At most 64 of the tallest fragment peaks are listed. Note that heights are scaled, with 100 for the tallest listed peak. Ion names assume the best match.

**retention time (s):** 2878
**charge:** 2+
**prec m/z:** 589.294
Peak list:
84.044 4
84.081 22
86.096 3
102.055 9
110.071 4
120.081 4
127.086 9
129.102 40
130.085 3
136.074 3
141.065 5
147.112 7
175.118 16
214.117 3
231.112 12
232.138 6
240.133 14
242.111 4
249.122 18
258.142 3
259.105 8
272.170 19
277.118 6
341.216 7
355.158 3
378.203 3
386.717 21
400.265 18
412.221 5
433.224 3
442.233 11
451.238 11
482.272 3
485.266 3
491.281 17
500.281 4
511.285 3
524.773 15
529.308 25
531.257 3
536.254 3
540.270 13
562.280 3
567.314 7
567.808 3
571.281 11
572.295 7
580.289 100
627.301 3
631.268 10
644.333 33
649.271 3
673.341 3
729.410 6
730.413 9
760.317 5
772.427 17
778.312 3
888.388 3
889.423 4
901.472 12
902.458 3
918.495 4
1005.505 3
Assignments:
175.118,y1
272.170,y2
400.265,y3
529.308,y4
644.333,y5
772.427,y6
386.717,y6++
901.472,y7
451.238,y7++
524.773,y8++
277.118,b2
627.301,y5-NH3
378.203,y6-NH3++
442.233,y7-H2O++
259.105,b2-H2O
631.268,b5-H2O
760.317,b6-H2O
102.055,a1
249.122,a2
580.289,precursor-H2O++
240.133,int(EK-H2O)
258.142,int(EK)
84.044,immonium E-H2O
84.081,immonium K-NH3
120.081,immonium F
Likeliest peptide: EFEKDEKPR
ID confidence: very high
Next best: nothing close
PTMs: none
Chemical formula: C51H80N14O18
Intensity explained: 63%
Bond coverage: 8 of 8
Source protein: Peptidyl-prolyl cis-trans isomerase FKBP7 (FKBP7, Q9Y680)
Protein positions: 177-185
Organism: Homo sapiens

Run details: Sample organism: Homo sapiens. Acquired with HCD fragmentation.